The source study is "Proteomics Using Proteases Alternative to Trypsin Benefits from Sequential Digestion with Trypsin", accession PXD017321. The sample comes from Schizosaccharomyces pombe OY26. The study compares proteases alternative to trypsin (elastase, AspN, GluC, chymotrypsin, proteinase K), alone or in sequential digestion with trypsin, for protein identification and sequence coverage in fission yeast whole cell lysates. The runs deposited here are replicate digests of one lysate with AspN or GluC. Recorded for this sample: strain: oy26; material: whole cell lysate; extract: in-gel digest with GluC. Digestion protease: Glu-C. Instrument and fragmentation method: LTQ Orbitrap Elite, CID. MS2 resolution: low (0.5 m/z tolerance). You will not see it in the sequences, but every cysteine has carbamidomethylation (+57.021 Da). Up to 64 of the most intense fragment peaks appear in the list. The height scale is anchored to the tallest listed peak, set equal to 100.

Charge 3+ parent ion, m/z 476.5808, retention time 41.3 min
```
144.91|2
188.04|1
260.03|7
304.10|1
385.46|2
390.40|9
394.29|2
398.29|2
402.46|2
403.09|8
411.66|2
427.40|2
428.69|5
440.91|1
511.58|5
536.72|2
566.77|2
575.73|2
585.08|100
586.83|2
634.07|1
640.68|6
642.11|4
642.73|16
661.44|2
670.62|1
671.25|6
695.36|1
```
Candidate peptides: {"SGDPEPVRKWKE": "90%"}
Mods: none | Molecular formula: C63H98N18O20 | Calculated mass: 1426.7205 Da | Precursor error: +0.1 ppm | Intensity explained: 71% | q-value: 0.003 | From protein: Clathrin light chain (clc1, Q9USP6) | Observed mass: 1426.721 Da
Peak assignments:
```
144.91|2 <b2>
188.04|1 <n/a>
260.03|7 <b3>
304.10|1 <n/a>
385.46|2 <n/a>
390.40|9 <y9+++>
394.29|2 <n/a>
398.29|2 <n/a>
402.46|2 <n/a>
403.09|8 <n/a>
411.66|2 <n/a>
427.40|2 <n/a>
428.69|5 <y10+++>
440.91|1 <n/a>
511.58|5 <n/a>
536.72|2 <n/a>
566.77|2 <n/a>
575.73|2 <n/a>
585.08|100 <y9++>
586.83|2 <n/a>
634.07|1 <n/a>
640.68|6 <n/a>
642.11|4 <n/a>
642.73|16 <y10++>
661.44|2 <n/a>
670.62|1 <n/a>
671.25|6 <n/a>
695.36|1 <n/a>
```